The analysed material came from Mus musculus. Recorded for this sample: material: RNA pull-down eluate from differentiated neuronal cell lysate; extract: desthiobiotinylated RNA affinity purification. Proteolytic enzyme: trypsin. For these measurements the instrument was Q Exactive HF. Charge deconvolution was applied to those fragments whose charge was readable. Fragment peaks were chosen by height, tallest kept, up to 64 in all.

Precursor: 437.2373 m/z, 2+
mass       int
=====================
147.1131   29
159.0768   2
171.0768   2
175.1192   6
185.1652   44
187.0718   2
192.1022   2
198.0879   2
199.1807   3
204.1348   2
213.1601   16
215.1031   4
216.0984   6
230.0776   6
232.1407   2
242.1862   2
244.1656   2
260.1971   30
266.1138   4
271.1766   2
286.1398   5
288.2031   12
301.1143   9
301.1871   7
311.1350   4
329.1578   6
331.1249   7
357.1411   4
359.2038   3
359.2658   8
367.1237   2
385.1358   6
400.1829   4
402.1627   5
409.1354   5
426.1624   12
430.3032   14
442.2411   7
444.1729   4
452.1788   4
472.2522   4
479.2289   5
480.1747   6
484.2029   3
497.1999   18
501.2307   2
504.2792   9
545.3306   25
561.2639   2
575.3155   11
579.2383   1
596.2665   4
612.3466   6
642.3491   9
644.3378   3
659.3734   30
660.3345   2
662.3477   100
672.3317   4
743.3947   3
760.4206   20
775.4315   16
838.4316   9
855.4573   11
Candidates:
#1 (ac)-ATNDAVLK (0.99)
Mods: acetylation on the N-terminus; Elemental formula: C37H64N10O14; Theoretical neutral mass: 872.4603 Da; Precursor error: -0.3 ppm; Matched intensity: 41%; Bonds covered: 7 of 7; Order not shown by the fragments: none
Interpreted peaks: y1 at 147.1131 | b2 at 215.1031 | y2-H2O at 242.1862 | y2 at 260.1971 | int. DAV at 286.1398 | int. NDA at 301.1143 | b3-H2O at 311.1350 | int. TND at 331.1249 | y3 at 359.2658 | int. NDAV at 400.1829 | int. TNDA at 402.1627 | b4-H2O at 426.1624 | y4 at 430.3032 | b4 at 444.1729 | b5-H2O at 497.1999 | y5 at 545.3306 | b6-H2O at 596.2665 | y6-NH3 at 642.3491 | y6 at 659.3734 | y7-NH3 at 743.3947 | y7 at 760.4206